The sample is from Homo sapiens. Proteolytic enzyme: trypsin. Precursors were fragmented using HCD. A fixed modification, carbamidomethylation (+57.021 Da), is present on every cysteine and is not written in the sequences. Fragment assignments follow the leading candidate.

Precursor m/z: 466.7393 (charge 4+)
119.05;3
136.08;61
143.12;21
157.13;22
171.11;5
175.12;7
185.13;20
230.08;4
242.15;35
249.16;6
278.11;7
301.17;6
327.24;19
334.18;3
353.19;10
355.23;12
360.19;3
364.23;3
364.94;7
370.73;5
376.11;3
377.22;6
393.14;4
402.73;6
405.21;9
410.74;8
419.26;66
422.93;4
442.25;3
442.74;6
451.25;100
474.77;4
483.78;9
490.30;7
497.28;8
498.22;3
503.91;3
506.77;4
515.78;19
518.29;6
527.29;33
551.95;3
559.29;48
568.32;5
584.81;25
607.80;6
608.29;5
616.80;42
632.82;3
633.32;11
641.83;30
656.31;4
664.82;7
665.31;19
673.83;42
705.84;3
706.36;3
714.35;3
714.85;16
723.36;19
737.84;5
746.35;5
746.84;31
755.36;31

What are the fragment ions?
175.12 y1+
402.73 y6++
451.25 y7++
301.17 y7+++
515.78 y8++
559.29 y9++
616.80 y10++
673.83 y11++
755.36 y12++
503.91 y12+++
185.13 b2+
242.15 b3+
355.23 b4+
518.29 b5+
370.73 y6-CH4SO++
419.26 y7-CH4SO++
442.25 y7-H2O++
442.74 y7-NH3++
483.78 y8-CH4SO++
506.77 y8-H2O++
527.29 y9-CH4SO++
584.81 y10-CH4SO++
607.80 y10-H2O++
608.29 y10-NH3++
641.83 y11-CH4SO++
664.82 y11-H2O++
665.31 y11-NH3++
723.36 y12-CH4SO++
746.35 y12-H2O++
746.84 y12-NH3++
157.13 a2+
327.24 a4+
490.30 a5+
143.12 GL-CO internal
171.11 GL internal
230.08 ND internal
278.11 YN internal
334.18 GLY internal
393.14 YND internal
405.21 AGLY internal
136.08 immonium Y

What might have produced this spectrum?
#1 IAGLYNDSEPPRKTM[+15.9949]R: 0.99

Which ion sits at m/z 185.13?
The ion at m/z 185.13 is b2+, corresponding to the first 2 residues (IA), charge 1+.

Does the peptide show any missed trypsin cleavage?
2, namely after R12 and K13.

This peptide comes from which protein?
SAGA-associated factor 29 (SGF29, Q96ES7), residues 100 to 115.

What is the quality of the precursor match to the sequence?
The deviation from the calculated m/z of 466.7400 is -1.5 ppm.